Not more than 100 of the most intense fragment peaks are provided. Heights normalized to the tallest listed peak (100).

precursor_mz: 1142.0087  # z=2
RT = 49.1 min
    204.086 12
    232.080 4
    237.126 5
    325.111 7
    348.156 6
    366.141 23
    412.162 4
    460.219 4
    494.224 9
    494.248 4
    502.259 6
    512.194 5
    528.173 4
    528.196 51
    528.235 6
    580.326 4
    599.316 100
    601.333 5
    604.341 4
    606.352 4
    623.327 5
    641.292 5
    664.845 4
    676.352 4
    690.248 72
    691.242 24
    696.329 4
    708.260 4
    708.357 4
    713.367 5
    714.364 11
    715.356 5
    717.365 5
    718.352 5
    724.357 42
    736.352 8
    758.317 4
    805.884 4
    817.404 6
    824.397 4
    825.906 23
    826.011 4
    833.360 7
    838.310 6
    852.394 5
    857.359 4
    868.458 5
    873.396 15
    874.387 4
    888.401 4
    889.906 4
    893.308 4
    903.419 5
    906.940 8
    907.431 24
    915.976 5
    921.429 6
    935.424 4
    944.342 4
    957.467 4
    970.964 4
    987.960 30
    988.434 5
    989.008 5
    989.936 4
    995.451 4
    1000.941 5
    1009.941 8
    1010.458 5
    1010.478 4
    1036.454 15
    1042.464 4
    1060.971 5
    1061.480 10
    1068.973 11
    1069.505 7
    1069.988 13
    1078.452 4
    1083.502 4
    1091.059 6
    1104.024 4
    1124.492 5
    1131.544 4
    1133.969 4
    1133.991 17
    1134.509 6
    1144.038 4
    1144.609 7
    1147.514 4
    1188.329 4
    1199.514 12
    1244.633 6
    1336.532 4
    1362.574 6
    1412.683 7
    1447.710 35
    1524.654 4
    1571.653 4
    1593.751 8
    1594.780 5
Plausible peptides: {"YTTQIENAYYYC(cam)NPPETR": "high, 99%"}
Precursor error: +3.4 ppm; Matched intensity: 24%; Bonds covered: 10 of 17; Residues the ladder does not order: Y1-T2, T3-Q4, I5-E6, N7-A8, P15-R18
Explained peaks:
237.126	a2
348.156	b3-H2O
494.224	b4
502.259	y4
599.316	y5
696.329	y6-NH3
708.357	a6
713.367	y6
718.352	b6-H2O
736.352	b6
833.360	b7-NH3
873.396	y7
903.419	b8-H2O
921.429	b8
1000.941	y16-H2O²⁺
1009.941	y16²⁺
1036.454	y8
1199.514	y9
1362.574	y10

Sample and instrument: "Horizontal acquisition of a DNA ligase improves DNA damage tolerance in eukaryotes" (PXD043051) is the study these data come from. The sample under study is from Adineta vaga. Sample details: material: whole animal soluble protein extract. The sample was digested using trypsin. Instrument | timsTOF Pro.